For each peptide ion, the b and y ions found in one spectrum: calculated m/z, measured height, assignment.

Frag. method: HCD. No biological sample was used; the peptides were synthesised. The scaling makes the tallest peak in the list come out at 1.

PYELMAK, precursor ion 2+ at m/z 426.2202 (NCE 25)
754.380 | 1.000 "y6"
591.317 | 0.700 "y5"
147.113 | 0.334 "y1"
261.123 | 0.256 "b2"
462.274 | 0.201 "y4"
218.150 | 0.172 "y2"
503.250 | 0.166 "b4"
390.166 | 0.145 "b3"
349.190 | 0.121 "y3"
634.291 | 0.053 "b5"
705.328 | 0.033 "b6"

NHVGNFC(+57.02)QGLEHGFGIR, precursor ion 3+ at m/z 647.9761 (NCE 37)
252.109 | 1.000 "b2"
549.314 | 0.548 "y5"
686.373 | 0.478 "y6"
985.521 | 0.325 "y9"
815.416 | 0.272 "y7"
351.178 | 0.230 "b3"
175.119 | 0.198 "y1"
343.690 | 0.185 "y6++"
345.224 | 0.120 "y3"
1113.580 | 0.120 "y10"
669.310 | 0.115 "b6"
492.293 | 0.104 "y4"
522.242 | 0.096 "b5"
928.500 | 0.089 "y8"
1273.611 | 0.084 "y11"
637.309 | 0.060 "y11++"
408.199 | 0.059 "b4"
1014.421 | 0.045 "b9"
335.159 | 0.041 "b6++"
796.375 | 0.040 "y14++"
710.843 | 0.031 "y12++"
829.341 | 0.029 "b7"
288.203 | 0.021 "y2"
1420.679 | 0.013 "y12"
507.714 | 0.012 "b9++"
845.910 | 0.011 "y15++"
464.754 | 0.011 "y8++"
767.865 | 0.011 "y13++"
1127.505 | 0.010 "b10"
557.294 | 0.008 "y10++"
415.174 | 0.008 "b7++"
957.400 | 0.006 "b8"

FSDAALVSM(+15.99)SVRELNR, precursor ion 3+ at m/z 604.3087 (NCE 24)
603.817 | 1.000 "y10++"
788.909 | 0.494 "y14++"
660.359 | 0.325 "y11++"
695.877 | 0.319 "y12++"
832.425 | 0.265 "y15++"
731.396 | 0.157 "y13++"
554.282 | 0.138 "y9++"
235.108 | 0.110 "b2"
350.135 | 0.059 "b3"
421.172 | 0.050 "b4"
492.209 | 0.045 "b5"
605.293 | 0.033 "b6"
791.393 | 0.028 "b8"
510.766 | 0.023 "y8++"
704.361 | 0.015 "b7"
175.119 | 0.014 "y1"

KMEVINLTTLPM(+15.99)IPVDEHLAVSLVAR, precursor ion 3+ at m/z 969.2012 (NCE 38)
1405.780 | 1.000 "y13"
715.446 | 0.476 "y7"
828.530 | 0.300 "y8"
1094.632 | 0.293 "y10"
965.589 | 0.282 "y9"
703.394 | 0.269 "y13++"
175.119 | 0.229 "y1"
545.341 | 0.201 "y5"
1209.659 | 0.194 "y11"
1209.675 | 0.194 "y22++"
601.338 | 0.181 "b5"
1143.644 | 0.134 "b10"
488.254 | 0.130 "b4"
644.409 | 0.130 "y6"
389.185 | 0.109 "b3"
1308.727 | 0.099 "y12"
1518.864 | 0.094 "y14"
1030.560 | 0.085 "b9"
881.980 | 0.075 "y16++"
605.333 | 0.058 "y11++"
1387.732 | 0.058 "b12"
759.936 | 0.057 "y14++"
345.224 | 0.055 "y3"
483.298 | 0.054 "y9++"
246.156 | 0.050 "y2"
929.512 | 0.049 "b8"
260.143 | 0.046 "b2"
458.309 | 0.039 "y4"
1762.952 | 0.032 "y16"

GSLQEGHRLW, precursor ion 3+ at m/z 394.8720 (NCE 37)
668.363 | 1.000 "y5"
797.405 | 0.748 "y6"
474.282 | 0.531 "y3"
205.097 | 0.380 "y1"
611.341 | 0.343 "y4"
145.061 | 0.262 "b2"
306.174 | 0.253 "y4++"
334.685 | 0.185 "y5++"
925.464 | 0.152 "y7"
318.181 | 0.072 "y2"

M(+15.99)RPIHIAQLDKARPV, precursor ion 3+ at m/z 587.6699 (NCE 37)
326.173 | 1.000 "b5++"
651.340 | 0.566 "b5"
997.579 | 0.467 "y9"
685.399 | 0.448 "y6"
798.483 | 0.319 "y7"
514.281 | 0.296 "b4"
418.234 | 0.282 "b7++"
926.542 | 0.280 "y8"
215.139 | 0.269 "y2"
118.086 | 0.253 "y1"
382.715 | 0.241 "b6++"
482.263 | 0.148 "b8++"
555.835 | 0.145 "y10++"
729.433 | 0.132 "y13++"
442.277 | 0.122 "y4"
499.293 | 0.105 "y9++"
624.365 | 0.079 "y11++"

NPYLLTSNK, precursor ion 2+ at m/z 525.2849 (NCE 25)
468.263 | 1.000 "y8++"
562.320 | 0.726 "y5"
675.404 | 0.524 "y6"
449.235 | 0.419 "y4"
838.467 | 0.364 "y7"
375.166 | 0.263 "b3"
212.103 | 0.153 "b2"
348.188 | 0.142 "y3"
488.250 | 0.140 "b4"
419.737 | 0.115 "y7++"
935.520 | 0.060 "y8"
601.334 | 0.057 "b5"
147.113 | 0.050 "y1"
261.156 | 0.041 "y2"
702.382 | 0.032 "b6"
789.414 | 0.007 "b7"
281.663 | 0.006 "y5++"
903.457 | 0.006 "b8"
338.205 | 0.005 "y6++"